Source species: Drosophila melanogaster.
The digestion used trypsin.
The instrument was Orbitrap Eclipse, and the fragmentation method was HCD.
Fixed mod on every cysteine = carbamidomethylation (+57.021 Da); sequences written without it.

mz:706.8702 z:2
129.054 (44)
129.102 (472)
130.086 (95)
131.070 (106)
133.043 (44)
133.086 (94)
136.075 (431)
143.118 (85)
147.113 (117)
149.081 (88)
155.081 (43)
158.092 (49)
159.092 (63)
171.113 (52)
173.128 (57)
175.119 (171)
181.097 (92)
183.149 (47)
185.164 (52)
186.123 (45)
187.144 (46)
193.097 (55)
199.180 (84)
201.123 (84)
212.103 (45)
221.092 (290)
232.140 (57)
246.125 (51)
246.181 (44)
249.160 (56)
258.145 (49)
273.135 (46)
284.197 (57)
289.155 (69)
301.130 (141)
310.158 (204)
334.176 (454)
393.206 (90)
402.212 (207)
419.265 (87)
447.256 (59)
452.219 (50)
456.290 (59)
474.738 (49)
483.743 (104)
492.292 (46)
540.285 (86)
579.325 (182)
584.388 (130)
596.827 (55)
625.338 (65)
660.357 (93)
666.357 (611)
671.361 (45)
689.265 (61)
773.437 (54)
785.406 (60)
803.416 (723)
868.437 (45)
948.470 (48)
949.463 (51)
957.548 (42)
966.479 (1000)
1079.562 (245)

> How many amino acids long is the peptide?
12 residues long.

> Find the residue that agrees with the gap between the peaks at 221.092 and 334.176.
For a gap of 113.084, the match is leucine or isoleucine (L/I), with residue mass 113.084.

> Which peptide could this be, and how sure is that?
YGLIYHSSFIGR (confidence 0.99)

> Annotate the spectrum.
136.08 -> Imm-Y | 143.12 -> internal GL-CO | 158.09 -> y1-NH3 | 171.11 -> internal GL | 175.12 -> y1 | 193.10 -> a2 | 221.09 -> b2 | 232.14 -> y2 | 273.14 -> internal YH-CO | 284.20 -> internal GLI | 301.13 -> internal YH | 334.18 -> b3 | 393.21 -> y7-H2O 2+ | 402.21 -> y7 2+ | 419.27 -> a4 | 447.26 -> b4 | 452.22 -> b8-H2O 2+ | 474.74 -> y8-H2O 2+ | 483.74 -> y8 2+ | 492.29 -> y4 | 540.29 -> y9 2+ | 579.33 -> y5 | 596.83 -> y10 2+ | 625.34 -> y11 2+ | 666.36 -> y6 | 785.41 -> y7-H2O | 803.42 -> y7 | 948.47 -> y8-H2O | 966.48 -> y8 | 1079.56 -> y9

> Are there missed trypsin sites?
No missed sites.

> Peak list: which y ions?
y1, y2, y4, y5, y6, y7, y8, y9, y10 and y11.

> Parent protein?
Nucleolar protein 56 (Nop56, Q8IGT5), residues 349 to 360.

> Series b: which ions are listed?
b2, b3 and b4.